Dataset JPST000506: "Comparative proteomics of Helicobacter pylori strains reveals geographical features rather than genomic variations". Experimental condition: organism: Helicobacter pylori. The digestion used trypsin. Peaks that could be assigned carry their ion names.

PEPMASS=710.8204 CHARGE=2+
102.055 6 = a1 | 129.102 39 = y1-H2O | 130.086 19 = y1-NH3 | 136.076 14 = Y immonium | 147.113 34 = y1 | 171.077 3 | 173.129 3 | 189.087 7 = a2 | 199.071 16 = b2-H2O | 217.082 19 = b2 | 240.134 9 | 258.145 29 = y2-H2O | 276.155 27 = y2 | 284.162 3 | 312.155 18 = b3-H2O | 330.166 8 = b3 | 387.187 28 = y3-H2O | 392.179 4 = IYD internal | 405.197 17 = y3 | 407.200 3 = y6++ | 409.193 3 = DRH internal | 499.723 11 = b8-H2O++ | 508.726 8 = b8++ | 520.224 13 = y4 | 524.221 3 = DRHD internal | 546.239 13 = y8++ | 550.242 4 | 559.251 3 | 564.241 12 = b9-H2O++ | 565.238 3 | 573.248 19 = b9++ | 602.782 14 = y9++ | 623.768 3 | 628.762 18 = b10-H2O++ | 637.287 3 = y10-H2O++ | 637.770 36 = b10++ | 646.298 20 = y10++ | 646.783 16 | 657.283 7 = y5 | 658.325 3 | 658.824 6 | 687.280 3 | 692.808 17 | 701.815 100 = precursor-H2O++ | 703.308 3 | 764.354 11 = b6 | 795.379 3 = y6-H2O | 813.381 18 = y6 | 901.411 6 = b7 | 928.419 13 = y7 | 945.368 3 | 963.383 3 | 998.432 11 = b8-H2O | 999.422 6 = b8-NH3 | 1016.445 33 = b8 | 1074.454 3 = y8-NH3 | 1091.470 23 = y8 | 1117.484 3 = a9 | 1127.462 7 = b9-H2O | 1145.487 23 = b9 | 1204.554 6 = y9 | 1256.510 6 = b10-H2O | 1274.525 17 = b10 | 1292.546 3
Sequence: ESIYDRHDEEK, probability 0.99
Monoisotopic mass: 1419.6266 Da
Precursor mass error: -0.3 ppm
Backbone bonds with an ion: 10 of 10